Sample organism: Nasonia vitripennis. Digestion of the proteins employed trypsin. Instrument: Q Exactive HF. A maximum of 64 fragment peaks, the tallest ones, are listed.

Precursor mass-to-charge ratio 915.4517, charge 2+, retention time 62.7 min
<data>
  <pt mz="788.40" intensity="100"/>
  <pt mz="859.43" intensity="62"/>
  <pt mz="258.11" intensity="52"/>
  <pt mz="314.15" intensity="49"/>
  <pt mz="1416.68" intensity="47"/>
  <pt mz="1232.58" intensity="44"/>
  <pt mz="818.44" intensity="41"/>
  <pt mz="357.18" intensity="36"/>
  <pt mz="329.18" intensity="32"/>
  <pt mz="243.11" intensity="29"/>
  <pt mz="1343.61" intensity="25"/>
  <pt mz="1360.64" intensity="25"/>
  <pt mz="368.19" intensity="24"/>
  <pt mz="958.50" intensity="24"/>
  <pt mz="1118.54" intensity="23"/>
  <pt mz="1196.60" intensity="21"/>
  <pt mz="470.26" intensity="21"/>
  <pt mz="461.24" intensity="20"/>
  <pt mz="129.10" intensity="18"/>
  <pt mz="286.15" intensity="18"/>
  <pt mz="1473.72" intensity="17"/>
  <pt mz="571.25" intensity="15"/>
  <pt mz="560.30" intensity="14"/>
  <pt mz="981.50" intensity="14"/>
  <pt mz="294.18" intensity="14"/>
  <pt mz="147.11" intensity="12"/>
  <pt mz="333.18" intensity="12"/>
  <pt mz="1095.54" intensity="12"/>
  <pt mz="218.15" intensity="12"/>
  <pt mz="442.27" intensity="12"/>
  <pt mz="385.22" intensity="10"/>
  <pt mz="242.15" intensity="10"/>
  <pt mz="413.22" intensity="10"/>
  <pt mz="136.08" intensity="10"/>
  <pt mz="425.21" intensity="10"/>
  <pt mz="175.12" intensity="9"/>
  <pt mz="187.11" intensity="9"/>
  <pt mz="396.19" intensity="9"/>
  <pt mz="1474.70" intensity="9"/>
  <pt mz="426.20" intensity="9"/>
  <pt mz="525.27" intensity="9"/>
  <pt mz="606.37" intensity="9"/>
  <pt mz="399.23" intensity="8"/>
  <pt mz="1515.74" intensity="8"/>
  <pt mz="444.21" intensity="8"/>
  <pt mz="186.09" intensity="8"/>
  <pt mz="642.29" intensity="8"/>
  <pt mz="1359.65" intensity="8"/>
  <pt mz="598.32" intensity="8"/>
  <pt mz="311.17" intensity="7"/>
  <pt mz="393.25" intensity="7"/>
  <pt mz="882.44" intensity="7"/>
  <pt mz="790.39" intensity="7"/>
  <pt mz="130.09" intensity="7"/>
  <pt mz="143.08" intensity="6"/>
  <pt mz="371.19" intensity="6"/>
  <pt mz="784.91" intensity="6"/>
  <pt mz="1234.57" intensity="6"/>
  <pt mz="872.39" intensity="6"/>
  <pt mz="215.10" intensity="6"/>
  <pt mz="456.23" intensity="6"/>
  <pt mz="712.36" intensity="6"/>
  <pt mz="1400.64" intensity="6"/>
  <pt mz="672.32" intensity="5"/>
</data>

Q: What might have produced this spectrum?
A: AADVLQNC[+57.0215]VAPMVQDAK
Match probability: 99%

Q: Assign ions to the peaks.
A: {"y1 +K": 147.11, "y2 +A": 218.15, "y3 +D": 333.18, "y4 +Q": 461.24, "y5 +V": 560.30, "y7 +PM": 788.40, "y8 +A": 859.43, "y9 +V": 958.50, "y10 +C[+57.0215]": 1118.54, "y11 +N": 1232.58, "y12 +Q": 1360.64, "y13 +L": 1473.72, "b2 +AA": 143.08, "b3 +D": 258.11, "b4 +V": 357.18, "b5 +L": 470.26, "b6 +Q": 598.32, "b7 +N": 712.36, "b8 +C[+57.0215]": 872.39, "y1-18": 129.10, "y1-17": 130.09, "y4-17": 444.21, "y12-17": 1343.61, "a4": 329.18, "a5": 442.27, "internal-DV-28": 187.11, "internal-DV": 215.10, "internal-LQ": 242.15, "internal-ADVL": 399.23, "internal-PMVQ": 456.23, "internal-PMVQD": 571.25, "internal-PMVQDA": 642.29}
Probably co-isolated: GANAVGYTNYPDNVVFK (2+), giving b3 243.11, y2 294.18, b4 314.15, y3 393.25, b5 413.22, y7 818.44, y8 981.50, y10 1196.60, y12 1416.68